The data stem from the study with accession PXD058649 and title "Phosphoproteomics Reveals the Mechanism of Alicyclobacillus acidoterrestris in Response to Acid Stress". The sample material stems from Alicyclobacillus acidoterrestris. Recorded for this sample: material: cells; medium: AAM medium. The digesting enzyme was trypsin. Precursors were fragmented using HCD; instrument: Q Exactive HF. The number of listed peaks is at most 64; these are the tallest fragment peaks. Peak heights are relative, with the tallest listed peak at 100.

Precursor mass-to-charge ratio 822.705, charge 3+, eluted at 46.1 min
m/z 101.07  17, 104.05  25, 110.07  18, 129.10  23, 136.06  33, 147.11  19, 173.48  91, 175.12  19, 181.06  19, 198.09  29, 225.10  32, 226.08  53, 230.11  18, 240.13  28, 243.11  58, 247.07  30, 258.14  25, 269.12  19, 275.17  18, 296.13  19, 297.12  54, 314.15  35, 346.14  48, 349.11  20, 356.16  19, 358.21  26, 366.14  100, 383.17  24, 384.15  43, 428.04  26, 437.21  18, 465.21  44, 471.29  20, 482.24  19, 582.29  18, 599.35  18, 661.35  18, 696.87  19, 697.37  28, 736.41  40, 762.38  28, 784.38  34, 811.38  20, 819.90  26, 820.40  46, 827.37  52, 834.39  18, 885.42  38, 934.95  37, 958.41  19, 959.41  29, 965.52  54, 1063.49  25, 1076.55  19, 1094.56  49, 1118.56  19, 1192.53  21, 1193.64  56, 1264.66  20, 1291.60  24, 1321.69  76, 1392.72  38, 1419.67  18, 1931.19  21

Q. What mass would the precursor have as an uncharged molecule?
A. Subtract 1.00728 from the m/z and multiply the result by 3: 2465.093 Da.

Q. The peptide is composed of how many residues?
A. Its length is 22 residues.

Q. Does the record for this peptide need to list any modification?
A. Yes (phosphorylation on T20).

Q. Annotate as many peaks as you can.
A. 147.11 [y(1)] | 275.17 [y(2)] | 834.39 [y(6)] | 1063.49 [y(8)] | 1192.53 [y(9)] | 1291.60 [y(10)] | 1419.67 [y(12)] | 811.38 [y(14)^2] | 243.11 [b(2)] | 314.15 [b(3)] | 129.10 [y(1)-18] | 258.14 [y(2)-17] | 358.21 [y(3)-98] | 471.29 [y(4)-98] | 599.35 [y(5)-98] | 736.41 [y(6)-98] | 965.52 [y(8)-98] | 1094.56 [y(9)-98] | 1193.64 [y(10)-98] | 1264.66 [y(11)-98] | 1321.69 [y(12)-98] | 661.35 [y(12)-98^2] | 1392.72 [y(13)-98] | 696.87 [y(13)-98^2] | 762.38 [y(14)-98^2] | 819.90 [y(15)-98^2] | 885.42 [y(16)-98^2] | 934.95 [y(17)-98^2] | 225.10 [b(2)-18] | 226.08 [b(2)-17] | 296.13 [b(3)-18] | 297.12 [b(3)-17] | 383.17 [b(4)-18] | 384.15 [b(4)-17] | 482.24 [b(5)-18] | 582.29 [b(6)-17] | 827.37 [b(8)-18] | 958.41 [b(9)-18] | 959.41 [b(9)-17] | 101.07 [a(1)] | 230.11 [internal TQ] | 247.07 [internal MD] | 346.14 [internal VMD] | 104.05 [imm. M] | 110.07 [imm. H] | 697.37 [y(13)-98^2 M+1] | 820.40 [y(15)-98^2 M+1]

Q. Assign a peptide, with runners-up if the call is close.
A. QNASVVMDMAGAVETQHQLT(ph)QK
Reliability: fairly high

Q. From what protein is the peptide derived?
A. Methyl-accepting chemotaxis protein (K1I37_18900, T0BN02), residues 184 to 205.

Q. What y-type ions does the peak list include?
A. y1, y2, y6, y8, y9, y10, y12 and y14.

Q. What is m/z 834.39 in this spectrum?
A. Ion: y(6). m/z: 834.39. Corresponds to the last 6 residues (HQLTQK), charge 1+.